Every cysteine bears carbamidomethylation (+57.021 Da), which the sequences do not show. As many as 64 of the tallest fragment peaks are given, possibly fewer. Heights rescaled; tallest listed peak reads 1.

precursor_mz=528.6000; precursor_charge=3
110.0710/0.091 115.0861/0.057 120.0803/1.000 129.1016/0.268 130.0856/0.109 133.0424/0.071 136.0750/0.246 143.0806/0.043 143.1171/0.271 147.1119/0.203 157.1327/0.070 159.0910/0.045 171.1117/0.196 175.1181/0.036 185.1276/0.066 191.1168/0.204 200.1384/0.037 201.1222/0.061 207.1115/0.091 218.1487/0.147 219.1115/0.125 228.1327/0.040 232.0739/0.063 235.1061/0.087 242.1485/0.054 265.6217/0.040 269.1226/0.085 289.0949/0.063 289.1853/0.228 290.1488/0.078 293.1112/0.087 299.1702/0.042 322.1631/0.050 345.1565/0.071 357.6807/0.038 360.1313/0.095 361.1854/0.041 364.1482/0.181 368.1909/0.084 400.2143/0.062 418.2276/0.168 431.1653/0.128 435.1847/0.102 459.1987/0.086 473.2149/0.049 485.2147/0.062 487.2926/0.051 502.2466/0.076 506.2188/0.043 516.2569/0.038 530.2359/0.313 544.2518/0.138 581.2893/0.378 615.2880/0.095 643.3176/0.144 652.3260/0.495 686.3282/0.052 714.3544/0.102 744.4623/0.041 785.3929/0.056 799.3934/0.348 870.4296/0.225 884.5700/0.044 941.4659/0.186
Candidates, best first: {"VAGACALAAFAYEAAK": "99%"}
Chemical formula: C71H110N18O21S
Mass error: -2.0 ppm
Intensity explained: 84%
Fragment annotation:
120.0803  immonium F
652.3260  y(6)
581.2893  y(5)
799.3934  y(7)
530.2359  b(6)
143.1171  a(2)
129.1016  y(1)-H2O
136.0750  immonium Y
289.1853  y(3)
870.4296  y(8)
191.1168  internal AF-CO
147.1119  y(1)
171.1117  b(2)
941.4659  y(9)
364.1482  internal AYE
418.2276  y(4)
218.1487  y(2)
643.3176  b(7)
219.1115  internal AF
130.0856  y(1)-NH3
714.3544  b(8)
435.1847  internal AYEA
360.1313  internal AGAC
207.1115  internal AY-CO
235.1061  internal AY
293.1112  internal YE
459.1987  b(5)
290.1488  internal AAF
345.1565  internal CAL
133.0424  immonium C(cam)
157.1327  internal AL-CO
185.1276  internal AL
289.0949  internal GAC
232.0739  internal AC
400.2143  y(4)-H2O
201.1222  y(2)-NH3
115.0861  internal AA-CO
785.3929  b(9)
143.0806  internal AA
299.1702  b(4)
361.1854  internal AAFA
228.1327  b(3)
200.1384  a(3)

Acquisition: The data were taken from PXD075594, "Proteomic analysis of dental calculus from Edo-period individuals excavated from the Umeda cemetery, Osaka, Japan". Protease: trypsin. Recorded with HCD fragmentation (instrument: Q Exactive Plus).